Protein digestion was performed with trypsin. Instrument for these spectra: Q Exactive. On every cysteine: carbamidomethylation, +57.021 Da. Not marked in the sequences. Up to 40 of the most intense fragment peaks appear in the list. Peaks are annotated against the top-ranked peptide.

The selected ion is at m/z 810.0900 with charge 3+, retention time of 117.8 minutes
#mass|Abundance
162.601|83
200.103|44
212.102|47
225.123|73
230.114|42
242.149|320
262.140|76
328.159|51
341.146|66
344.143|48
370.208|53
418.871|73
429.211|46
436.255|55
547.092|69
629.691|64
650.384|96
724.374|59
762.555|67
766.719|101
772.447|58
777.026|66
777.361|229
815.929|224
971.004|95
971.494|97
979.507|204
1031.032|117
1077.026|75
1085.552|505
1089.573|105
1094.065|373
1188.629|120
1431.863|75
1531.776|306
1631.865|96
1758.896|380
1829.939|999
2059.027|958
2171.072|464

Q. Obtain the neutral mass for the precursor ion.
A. 2427.248 Da, the result of (m/z minus 1.00728) times 3.

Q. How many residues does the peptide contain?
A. It has 21 residues.

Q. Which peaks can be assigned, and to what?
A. 200.103 = internal-QA | 212.102 = internal-QT-H2O | 225.123 = b2-NH3 | 230.114 = internal-QT | 242.149 = b2 | 262.140 = y2 | 328.159 = internal-QAQ | 344.143 = internal-VDE | 370.208 = b3 | 429.211 = internal-QTQA | 815.929 = y14(2+) | 971.004 = y17-NH3(2+) | 979.507 = y17(2+) | 1085.552 = y19-NH3(2+) | 1089.573 = y9 | 1094.065 = y19(2+) | 1188.629 = y10 | 1531.776 = y13 | 1758.896 = y15 | 1829.939 = y16 | 2059.027 = y18

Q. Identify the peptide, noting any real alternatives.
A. LQQTQAQVDEVVDIMRVNVDK
Chance of being right: 99%